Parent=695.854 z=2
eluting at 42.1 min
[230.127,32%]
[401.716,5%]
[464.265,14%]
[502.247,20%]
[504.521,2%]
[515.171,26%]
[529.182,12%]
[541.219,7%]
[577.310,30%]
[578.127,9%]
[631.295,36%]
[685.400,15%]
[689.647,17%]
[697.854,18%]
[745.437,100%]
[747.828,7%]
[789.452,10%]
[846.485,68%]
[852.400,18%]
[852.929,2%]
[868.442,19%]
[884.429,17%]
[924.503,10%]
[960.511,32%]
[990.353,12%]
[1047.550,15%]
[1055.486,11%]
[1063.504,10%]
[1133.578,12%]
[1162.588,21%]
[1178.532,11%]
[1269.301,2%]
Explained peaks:
* 464.265 = y4
* 745.437 = y7
* 846.485 = y8
* 960.511 = y9
* 1047.550 = y10
* 1162.588 = y11
Peptide call: LDDSNTPALFAAR
Conf.: 99%
Close rivals: nothing close
Elemental formula: C60H95N17O21 | Bonds covered: 6 of 12 | Source protein: Uncharacterized protein (CHLRE_10g424550v5, A8ICA5) | Residues: 189-201 | Organism: Chlamydomonas reinhardtii | Precursor neutral mass: 1389.693 Da | Order taken from the database: L1-D2, P7-L9, F10-R13

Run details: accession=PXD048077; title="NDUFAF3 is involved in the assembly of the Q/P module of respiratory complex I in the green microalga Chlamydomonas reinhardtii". The biological source of the sample is Chlamydomonas reinhardtii. Experimental condition: material: purified mitochondria; extract: immunoprecipitation eluate. Cleavage enzyme: trypsin. The peptides were measured on Q Exactive.